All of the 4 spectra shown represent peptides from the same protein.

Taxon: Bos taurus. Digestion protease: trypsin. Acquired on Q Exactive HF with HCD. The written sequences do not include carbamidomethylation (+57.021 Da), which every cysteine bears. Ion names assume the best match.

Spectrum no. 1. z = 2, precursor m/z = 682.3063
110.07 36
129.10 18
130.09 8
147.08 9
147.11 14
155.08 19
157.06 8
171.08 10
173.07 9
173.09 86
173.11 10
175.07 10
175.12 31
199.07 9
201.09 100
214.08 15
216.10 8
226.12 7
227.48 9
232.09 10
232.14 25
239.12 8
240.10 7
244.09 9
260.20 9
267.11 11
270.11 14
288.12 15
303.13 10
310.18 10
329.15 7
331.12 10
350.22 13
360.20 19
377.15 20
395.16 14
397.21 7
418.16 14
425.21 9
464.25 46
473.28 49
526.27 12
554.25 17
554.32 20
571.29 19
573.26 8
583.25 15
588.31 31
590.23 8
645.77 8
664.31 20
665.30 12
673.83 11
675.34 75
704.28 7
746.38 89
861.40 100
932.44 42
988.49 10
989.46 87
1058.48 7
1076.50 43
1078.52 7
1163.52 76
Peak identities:
| m/z | ion |
|---|---|
| 147.08 | int SS-CO |
| 157.06 | int SS-H2O |
| 173.09 | a2 |
| 175.07 | int SS |
| 175.12 | y1 |
| 201.09 | b2 |
| 216.10 | int SGA |
| 232.14 | y2 |
| 270.11 | b3-H2O |
| 288.12 | b3 |
| 303.13 | int SSGA |
| 331.12 | int SGAD |
| 360.20 | y3 |
| 473.28 | y4 |
| 571.29 | y5-NH3 |
| 573.26 | y12-H2O++ |
| 588.31 | y5 |
| 675.34 | y6 |
| 746.38 | y7 |
| 861.40 | y8 |
| 932.44 | y9 |
| 989.46 | y10 |
| 1058.48 | y11-H2O |
| 1076.50 | y11 |
| 1163.52 | y12 |
Peptide matches: {"AESSGADASDLQGR": 0.99}

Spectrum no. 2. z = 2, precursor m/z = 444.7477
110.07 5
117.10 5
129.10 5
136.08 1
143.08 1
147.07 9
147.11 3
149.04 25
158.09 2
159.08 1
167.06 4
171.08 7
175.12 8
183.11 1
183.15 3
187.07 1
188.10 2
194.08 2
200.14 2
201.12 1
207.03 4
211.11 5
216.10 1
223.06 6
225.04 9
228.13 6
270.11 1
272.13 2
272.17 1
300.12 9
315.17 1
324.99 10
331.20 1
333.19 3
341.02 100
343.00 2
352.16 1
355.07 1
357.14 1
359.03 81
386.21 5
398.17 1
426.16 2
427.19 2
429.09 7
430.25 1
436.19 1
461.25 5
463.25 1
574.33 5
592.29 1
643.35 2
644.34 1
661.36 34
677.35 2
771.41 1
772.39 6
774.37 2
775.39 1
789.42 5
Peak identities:
| m/z | ion |
|---|---|
| 158.09 | y1-NH3 |
| 175.12 | y1 |
| 200.14 | a2 |
| 211.11 | b2-NH3 |
| 228.13 | b2 |
| 315.17 | b3 |
| 333.19 | y3 |
| 386.21 | y7-H2O++ |
| 461.25 | y4 |
| 574.33 | y5 |
| 644.34 | y6-NH3 |
| 661.36 | y6 |
| 771.41 | y7-H2O |
| 772.39 | y7-NH3 |
| 789.42 | y7 |
Peptide matches: {"VQSLQSAR": 0.95}

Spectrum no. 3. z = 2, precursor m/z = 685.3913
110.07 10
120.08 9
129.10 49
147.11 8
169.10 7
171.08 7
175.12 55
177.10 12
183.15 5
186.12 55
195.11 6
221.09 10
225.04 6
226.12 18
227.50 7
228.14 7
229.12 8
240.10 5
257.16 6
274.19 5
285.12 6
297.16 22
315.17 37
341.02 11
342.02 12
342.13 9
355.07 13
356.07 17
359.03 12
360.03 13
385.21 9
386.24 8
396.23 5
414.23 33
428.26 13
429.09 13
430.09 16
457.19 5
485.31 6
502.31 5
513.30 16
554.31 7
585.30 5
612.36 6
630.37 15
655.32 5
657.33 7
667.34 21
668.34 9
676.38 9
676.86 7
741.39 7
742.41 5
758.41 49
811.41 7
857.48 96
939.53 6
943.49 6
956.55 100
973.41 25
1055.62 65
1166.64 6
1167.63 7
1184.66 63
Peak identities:
| m/z | ion |
|---|---|
| 169.10 | b2-NH3 |
| 175.12 | y1 |
| 186.12 | b2 |
| 229.12 | int EV |
| 257.16 | y2-NH3 |
| 274.19 | y2 |
| 297.16 | b3-H2O |
| 315.17 | b3 |
| 386.24 | a4 |
| 396.23 | b4-H2O |
| 414.23 | b4 |
| 485.31 | a5 |
| 513.30 | b5 |
| 741.39 | y6-NH3 |
| 758.41 | y6 |
| 857.48 | y7 |
| 939.53 | y8-NH3 |
| 956.55 | y8 |
| 1055.62 | y9 |
| 1167.63 | y10-NH3 |
| 1184.66 | y10 |
Peptide matches: {"GKEVVVQQEVVR": 0.99}

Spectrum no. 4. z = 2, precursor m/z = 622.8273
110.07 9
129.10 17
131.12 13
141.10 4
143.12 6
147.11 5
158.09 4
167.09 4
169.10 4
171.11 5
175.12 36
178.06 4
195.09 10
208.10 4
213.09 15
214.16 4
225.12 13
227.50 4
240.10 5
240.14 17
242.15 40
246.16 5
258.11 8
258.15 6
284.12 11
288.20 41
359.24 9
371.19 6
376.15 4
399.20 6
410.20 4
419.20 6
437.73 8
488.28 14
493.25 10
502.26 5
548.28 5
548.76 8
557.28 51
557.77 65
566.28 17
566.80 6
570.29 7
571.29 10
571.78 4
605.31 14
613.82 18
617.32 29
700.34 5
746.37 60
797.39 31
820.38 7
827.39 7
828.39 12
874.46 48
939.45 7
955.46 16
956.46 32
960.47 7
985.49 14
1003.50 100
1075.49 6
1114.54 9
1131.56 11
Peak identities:
| m/z | ion |
|---|---|
| 158.09 | y1-NH3 |
| 175.12 | y1 |
| 214.16 | a2 |
| 225.12 | b2-NH3 |
| 242.15 | b2 |
| 246.16 | y2 |
| 359.24 | y3 |
| 371.19 | b3 |
| 437.73 | y7++ |
| 488.28 | y4 |
| 493.25 | y8-H2O++ |
| 502.26 | y8++ |
| 557.28 | y9-H2O++ |
| 557.77 | y9-NH3++ |
| 566.28 | y9++ |
| 613.82 | prec-H2O++ |
| 617.32 | y5 |
| 746.37 | y6 |
| 874.46 | y7 |
| 985.49 | y8-H2O |
| 1003.50 | y8 |
| 1114.54 | y9-NH3 |
| 1131.56 | y9 |
Peptide matches: {"IQEKEEELAR": 0.99}

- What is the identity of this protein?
  Periplakin (PPL, F1N2K8).